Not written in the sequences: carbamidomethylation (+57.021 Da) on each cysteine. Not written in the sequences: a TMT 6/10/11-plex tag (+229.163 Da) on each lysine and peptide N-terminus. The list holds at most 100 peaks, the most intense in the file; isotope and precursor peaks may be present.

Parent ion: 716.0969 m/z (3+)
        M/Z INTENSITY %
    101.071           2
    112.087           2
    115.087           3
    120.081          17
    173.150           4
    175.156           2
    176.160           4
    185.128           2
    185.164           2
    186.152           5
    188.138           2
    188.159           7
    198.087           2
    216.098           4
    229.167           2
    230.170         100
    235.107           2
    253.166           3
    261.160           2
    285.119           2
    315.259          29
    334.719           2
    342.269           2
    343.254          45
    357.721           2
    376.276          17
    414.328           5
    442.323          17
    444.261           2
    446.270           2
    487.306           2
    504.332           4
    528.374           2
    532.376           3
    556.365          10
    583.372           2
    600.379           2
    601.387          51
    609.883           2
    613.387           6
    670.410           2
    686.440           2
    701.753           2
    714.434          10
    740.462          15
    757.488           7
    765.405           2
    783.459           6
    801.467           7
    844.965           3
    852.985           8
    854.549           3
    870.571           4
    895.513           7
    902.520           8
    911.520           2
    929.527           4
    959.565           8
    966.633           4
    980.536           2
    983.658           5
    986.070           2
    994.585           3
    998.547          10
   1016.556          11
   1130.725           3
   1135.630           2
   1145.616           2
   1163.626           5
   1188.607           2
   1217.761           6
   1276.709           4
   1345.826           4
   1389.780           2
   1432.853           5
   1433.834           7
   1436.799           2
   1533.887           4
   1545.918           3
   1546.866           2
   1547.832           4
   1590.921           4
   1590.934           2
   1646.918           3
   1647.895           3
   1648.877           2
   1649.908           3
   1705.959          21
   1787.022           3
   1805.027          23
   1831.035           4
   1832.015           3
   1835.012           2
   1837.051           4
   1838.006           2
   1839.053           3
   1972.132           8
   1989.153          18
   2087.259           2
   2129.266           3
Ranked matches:
* LVNGTSQSFIIRPQK | 0.99
Modified residues: only the fixed ones; Calculated monoisotopic mass: 2145.2676 Da; Precursor mass error: +0.6 ppm; Matched intensity: 68%; Backbone bonds with an ion: 14 of 14; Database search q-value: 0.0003; Protein match: Focal adhesion kinase 1 (PTK2, Q05397); Residues: 350-364; Species: Homo sapiens; Neutral mass: 2145.269 Da; Order not shown by the fragments: none
Peaks accounted for: imm Q (101.071); imm R-NH3 (112.087); imm F (120.081); SQ-H2O internal (198.087); SQ internal (216.098); tag ion (230.170); SF internal (235.107); FI internal (261.160); a1 (315.259); b1 (343.254); y1 (376.276); a2 (414.328); b2 (442.323); y2-NH3 (487.306); y2 (504.332); a3 (528.374); b3 (556.365); y8-H2O²⁺ (600.379); y3 (601.387); b4 (613.387); a5 (686.440); b5 (714.434); y4-NH3 (740.462); y4 (757.488); b6-H2O (783.459); b6 (801.467); y13²⁺ (852.985); y5 (870.571); y14²⁺ (902.520); b7-H2O (911.520); b7 (929.527); y6-NH3 (966.633); y6 (983.658); b8-H2O (998.547); b8 (1016.556); y7 (1130.725); a9 (1135.630); b9-H2O (1145.616); b9 (1163.626); y8 (1217.761); b10 (1276.709); y9 (1345.826); b11 (1389.780); y10 (1432.853); y11 (1533.887); y12 (1590.921)

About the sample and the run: Sample: Homo sapiens. Recorded for this sample: material: lysate mix of HEK293, K-562, HepG2 cells and placenta; method: kinobeads pull-down, TMT labelled. Protease: trypsin.